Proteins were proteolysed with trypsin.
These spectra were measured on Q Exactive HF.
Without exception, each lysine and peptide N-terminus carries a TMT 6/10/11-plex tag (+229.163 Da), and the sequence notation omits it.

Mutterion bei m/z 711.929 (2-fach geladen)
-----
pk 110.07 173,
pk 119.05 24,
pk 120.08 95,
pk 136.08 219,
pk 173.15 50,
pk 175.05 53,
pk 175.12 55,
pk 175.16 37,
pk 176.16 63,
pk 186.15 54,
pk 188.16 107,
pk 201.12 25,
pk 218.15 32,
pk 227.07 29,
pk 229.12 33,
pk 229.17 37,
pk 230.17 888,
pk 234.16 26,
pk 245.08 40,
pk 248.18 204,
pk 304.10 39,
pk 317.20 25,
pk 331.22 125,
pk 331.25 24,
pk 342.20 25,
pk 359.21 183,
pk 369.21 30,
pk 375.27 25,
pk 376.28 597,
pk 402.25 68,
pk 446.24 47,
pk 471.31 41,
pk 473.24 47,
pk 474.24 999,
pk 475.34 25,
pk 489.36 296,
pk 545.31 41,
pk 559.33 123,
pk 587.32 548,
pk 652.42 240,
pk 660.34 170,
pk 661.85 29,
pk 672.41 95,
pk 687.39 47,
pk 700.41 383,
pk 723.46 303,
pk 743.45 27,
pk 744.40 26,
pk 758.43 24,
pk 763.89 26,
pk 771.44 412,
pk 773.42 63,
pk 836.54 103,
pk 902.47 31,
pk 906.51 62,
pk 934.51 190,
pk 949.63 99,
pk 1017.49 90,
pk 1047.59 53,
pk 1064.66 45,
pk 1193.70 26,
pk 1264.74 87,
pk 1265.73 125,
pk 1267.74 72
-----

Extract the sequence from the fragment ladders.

For precursor m/z 711.929 and charge 2+: neutral mass 1421.843 Da.

y-ion ladder, read starting at the C-terminus, from H2O plus a proton (19.018):
y1 376.28: +357.26 = K(+229.16)
y2 489.36: +113.08 = L/I
y3 652.42: +163.06 = Y
y4 723.46: +71.04 = A
y5 836.54: +113.08 = L/I
y6 949.63: +113.09 = L/I
y7 1064.66: +115.03 = D
From the final y ion to the full peptide (MH+): 358.19 = E with the terminal +229.16

b series, read from the N-terminus, beginning at a proton (1.007):
b1 359.21: +358.20 = E with the terminal +229.16
b2 474.24: +115.03 = D
b3 587.32: +113.08 = L/I
b4 700.41: +113.09 = L/I
b5 771.44: +71.03 = A
b6 934.51: +163.07 = Y
b7 1047.59: +113.08 = L/I
MH+ minus water minus the last b ion: 357.25 = K(+229.16)

The matching sequence is EDLIAYLK, which has a calculated mass of 1421.854 Da. These steps cannot tell L from I.

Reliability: almost certain
Annotated peaks: 376.28 (y(1)) | 489.36 (y(2)) | 652.42 (y(3)) | 723.46 (y(4)) | 836.54 (y(5)) | 949.63 (y(6)) | 1064.66 (y(7)) | 359.21 (b(1)) | 474.24 (b(2)) | 587.32 (b(3)) | 700.41 (b(4)) | 771.44 (b(5)) | 934.51 (b(6)) | 1047.59 (b(7)) | 331.22 (a(1)) | 446.24 (a(2)) | 559.33 (a(3)) | 672.41 (a(4)) | 743.45 (a(5)) | 906.51 (a(6)) | 201.12 (internal DL-CO) | 229.12 (internal DL) | 342.20 (internal DLI) | 136.08 (imm Y) | 230.17 (intact tag)